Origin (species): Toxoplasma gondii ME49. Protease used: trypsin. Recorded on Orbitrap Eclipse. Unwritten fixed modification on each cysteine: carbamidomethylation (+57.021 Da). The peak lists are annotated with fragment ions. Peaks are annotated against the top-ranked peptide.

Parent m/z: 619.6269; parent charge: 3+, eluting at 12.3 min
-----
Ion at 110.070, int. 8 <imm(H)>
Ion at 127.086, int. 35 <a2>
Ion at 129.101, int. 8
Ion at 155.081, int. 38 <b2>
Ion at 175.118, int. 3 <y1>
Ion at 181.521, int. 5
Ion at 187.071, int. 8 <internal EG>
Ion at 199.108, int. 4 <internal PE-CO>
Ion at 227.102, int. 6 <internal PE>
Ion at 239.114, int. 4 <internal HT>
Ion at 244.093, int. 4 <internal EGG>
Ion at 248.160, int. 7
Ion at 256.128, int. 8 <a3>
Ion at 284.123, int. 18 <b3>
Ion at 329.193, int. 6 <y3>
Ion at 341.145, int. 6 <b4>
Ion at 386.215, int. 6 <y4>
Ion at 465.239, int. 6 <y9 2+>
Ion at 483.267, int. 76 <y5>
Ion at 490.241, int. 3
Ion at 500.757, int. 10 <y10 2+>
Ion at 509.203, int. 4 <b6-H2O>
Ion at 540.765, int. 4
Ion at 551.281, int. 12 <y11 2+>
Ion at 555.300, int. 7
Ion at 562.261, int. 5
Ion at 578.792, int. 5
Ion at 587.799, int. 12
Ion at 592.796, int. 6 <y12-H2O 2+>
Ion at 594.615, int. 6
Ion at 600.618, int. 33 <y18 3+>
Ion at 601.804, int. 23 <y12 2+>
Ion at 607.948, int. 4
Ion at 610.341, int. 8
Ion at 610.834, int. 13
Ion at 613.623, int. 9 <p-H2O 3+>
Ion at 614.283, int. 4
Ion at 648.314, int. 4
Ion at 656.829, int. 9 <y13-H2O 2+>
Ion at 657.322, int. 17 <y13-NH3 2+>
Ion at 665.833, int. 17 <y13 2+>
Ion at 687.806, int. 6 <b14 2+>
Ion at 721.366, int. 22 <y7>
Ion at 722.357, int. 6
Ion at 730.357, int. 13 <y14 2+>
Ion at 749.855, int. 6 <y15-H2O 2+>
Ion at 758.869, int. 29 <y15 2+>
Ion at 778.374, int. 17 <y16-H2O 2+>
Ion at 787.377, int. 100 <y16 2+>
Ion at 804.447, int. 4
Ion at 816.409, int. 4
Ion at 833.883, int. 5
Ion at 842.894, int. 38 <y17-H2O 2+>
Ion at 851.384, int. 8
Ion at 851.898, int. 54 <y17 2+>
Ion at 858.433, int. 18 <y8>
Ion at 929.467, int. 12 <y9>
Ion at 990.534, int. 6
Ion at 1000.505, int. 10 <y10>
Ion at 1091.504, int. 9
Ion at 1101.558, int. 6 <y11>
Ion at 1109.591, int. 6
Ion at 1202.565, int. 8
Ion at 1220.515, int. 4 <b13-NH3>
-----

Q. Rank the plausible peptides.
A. GPEGGEQTTAAHTHPGPGR 99%